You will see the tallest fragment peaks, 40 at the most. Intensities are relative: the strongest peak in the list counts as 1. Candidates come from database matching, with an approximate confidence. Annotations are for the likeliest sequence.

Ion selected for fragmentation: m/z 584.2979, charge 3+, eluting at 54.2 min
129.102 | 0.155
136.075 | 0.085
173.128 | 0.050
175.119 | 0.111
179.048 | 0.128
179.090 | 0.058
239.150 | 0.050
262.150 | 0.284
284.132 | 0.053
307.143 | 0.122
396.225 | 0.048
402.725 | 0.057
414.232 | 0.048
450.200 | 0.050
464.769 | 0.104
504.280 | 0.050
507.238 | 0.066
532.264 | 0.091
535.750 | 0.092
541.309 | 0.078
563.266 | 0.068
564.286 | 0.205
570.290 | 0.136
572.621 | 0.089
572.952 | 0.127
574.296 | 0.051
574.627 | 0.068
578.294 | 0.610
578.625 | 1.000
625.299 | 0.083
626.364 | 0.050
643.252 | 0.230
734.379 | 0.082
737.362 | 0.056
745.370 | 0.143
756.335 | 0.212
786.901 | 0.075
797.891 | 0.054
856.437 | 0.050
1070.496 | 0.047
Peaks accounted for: {"175.119": "y1 +R", "262.150": "y2 +S", "504.280": "y4 +LE", "563.266": "y9++", "626.364": "b5", "745.370": "b12++", "239.150": "b2-NH3", "578.294": "p-H2O+++", "578.625": "p-NH3+++"}
Putative peptide: VRQLERENAELESR with a sodium ion in place of a proton (+21.982 Da) (unlocalised)
Certainty: 40%
Measured neutral mass: 1749.872 Da

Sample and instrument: Species listed for the study: Homo sapiens and Mus musculus. enzyme=trypsin. Mass spectrometer used: Q Exactive.